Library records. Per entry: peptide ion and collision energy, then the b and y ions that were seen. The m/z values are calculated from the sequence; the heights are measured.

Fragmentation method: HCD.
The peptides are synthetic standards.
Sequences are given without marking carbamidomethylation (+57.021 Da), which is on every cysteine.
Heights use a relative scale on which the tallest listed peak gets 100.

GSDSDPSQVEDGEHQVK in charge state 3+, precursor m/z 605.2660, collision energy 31
-----
  145.061 -> 18 b2
  147.113 -> 12 y1
  246.181 -> 6 y2
  260.088 -> 10 b3
  347.120 -> 7 b4
  349.185 -> 4 y6^2+
  374.240 -> 6 y3
  406.698 -> 6 y7^2+
  462.147 -> 11 b5
  511.299 -> 9 y4
  520.754 -> 3 y9^2+
  584.783 -> 6 y10^2+
  628.299 -> 10 y11^2+
  676.826 -> 100 y12^2+
  697.363 -> 18 y6
  734.339 -> 11 y13^2+
  774.290 -> 5 b8
  777.855 -> 7 y14^2+
  812.390 -> 42 y7
  835.369 -> 11 y15^2+
  873.358 -> 2 b9
  941.432 -> 53 y8
  1040.501 -> 22 y9
  1168.559 -> 2 y10
  1255.591 -> 5 y11
-----

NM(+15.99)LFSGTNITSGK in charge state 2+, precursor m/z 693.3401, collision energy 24
-----
  147.113 -> 3 y1
  204.134 -> 5 y2
  262.086 -> 100 b2
  291.166 -> 13 y3
  375.170 -> 55 b3
  392.214 -> 21 y4
  505.298 -> 3 y5
  506.259 -> 1 y10^2+
  522.238 -> 16 b4
  562.801 -> 2 y11^2+
  609.270 -> 5 b5
  619.341 -> 5 y6
  636.319 -> 5 y12^2+
  720.389 -> 5 y7
  767.339 -> 1 b7
  777.410 -> 31 y8
  864.442 -> 73 y9
  881.382 -> 2 b8
  994.466 -> 5 b9
  1011.511 -> 74 y10
  1095.514 -> 2 b10
  1124.595 -> 91 y11
-----

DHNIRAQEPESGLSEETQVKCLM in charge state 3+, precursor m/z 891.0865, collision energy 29
-----
  150.058 -> 22 y1
  253.093 -> 78 b2
  263.142 -> 11 y2
  367.136 -> 17 b3
  418.212 -> 11 b7^2+
  423.173 -> 33 y3
  480.220 -> 17 b4
  482.733 -> 67 b8^2+
  531.260 -> 17 b9^2+
  551.268 -> 78 y4
  595.781 -> 56 b10^2+
  636.321 -> 11 b5
  639.297 -> 33 b11^2+
  650.336 -> 28 y5
  667.808 -> 94 b12^2+
  707.358 -> 11 b6
  724.350 -> 67 b13^2+
  767.866 -> 33 b14^2+
  778.395 -> 17 y6
  832.387 -> 33 b15^2+
  835.417 -> 33 b7
  854.400 -> 33 y15^2+
  879.443 -> 39 y7
  896.908 -> 44 b16^2+
  947.432 -> 39 b17^2+
  964.460 -> 100 b8
  1008.485 -> 17 y8
  1011.462 -> 50 b18^2+
  1060.996 -> 44 b19^2+
  1061.512 -> 50 b9
  1125.043 -> 17 b20^2+
  1137.528 -> 17 y9
  1190.555 -> 17 b10
  1205.059 -> 11 b21^2+
  1210.083 -> 11 y21^2+
  1224.560 -> 33 y10
  1334.608 -> 11 b12
-----

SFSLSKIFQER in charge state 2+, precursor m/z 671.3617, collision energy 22
-----
  175.119 -> 25 y1
  235.108 -> 19 b2
  304.162 -> 5 y2
  322.140 -> 25 b3
  410.737 -> 2 y6^2+
  432.220 -> 15 y3
  435.224 -> 7 b4
  454.253 -> 8 y7^2+
  510.795 -> 19 y8^2+
  522.256 -> 18 b5
  554.311 -> 100 y9^2+
  579.289 -> 47 y4
  627.846 -> 10 y10^2+
  650.351 -> 18 b6
  692.373 -> 64 y5
  763.435 -> 25 b7
  820.468 -> 23 y6
  907.500 -> 42 y7
  910.503 -> 6 b8
  1020.584 -> 7 y8
  1038.562 -> 2 b9
  1107.616 -> 16 y9
  1167.604 -> 8 b10
-----

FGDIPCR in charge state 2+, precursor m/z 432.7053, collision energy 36
-----
  175.119 -> 41 y1
  205.097 -> 21 b2
  320.124 -> 45 b3
  335.150 -> 8 y2
  432.202 -> 100 y3
  433.208 -> 20 b4
  545.286 -> 69 y4
  660.313 -> 15 y5
  717.335 -> 35 y6
-----